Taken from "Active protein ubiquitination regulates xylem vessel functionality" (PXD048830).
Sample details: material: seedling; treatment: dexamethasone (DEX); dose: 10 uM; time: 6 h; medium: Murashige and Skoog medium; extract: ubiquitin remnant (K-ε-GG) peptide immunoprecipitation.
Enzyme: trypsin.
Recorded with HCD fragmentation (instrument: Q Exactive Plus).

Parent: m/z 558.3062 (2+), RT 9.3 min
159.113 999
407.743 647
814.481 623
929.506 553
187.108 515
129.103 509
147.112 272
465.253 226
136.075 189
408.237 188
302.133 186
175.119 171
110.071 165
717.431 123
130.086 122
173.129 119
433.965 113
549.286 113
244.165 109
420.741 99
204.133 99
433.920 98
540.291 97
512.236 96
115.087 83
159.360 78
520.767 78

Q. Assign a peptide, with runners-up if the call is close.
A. SVDPTK(+114.04)QVK 0.98

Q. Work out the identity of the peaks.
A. 159.11 = a2, 407.74 = y6++, 814.48 = y6, 929.51 = y7, 187.11 = b2, 129.10 = y1-H2O, 147.11 = y1, 465.25 = y7++, 302.13 = b3, 717.43 = y5, 130.09 = y1-NH3

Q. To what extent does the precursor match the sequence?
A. Referenced to the computed m/z of 558.3064, the error is -0.3 ppm.

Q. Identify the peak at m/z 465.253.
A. You are looking at y7++ at m/z 465.253, which corresponds to the last 7 residues (DPTKQVK), charge 2+.

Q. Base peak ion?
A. The ion observed at m/z 159.113 is a2. It represents the first 2 residues (SV), charge 1+, minus CO.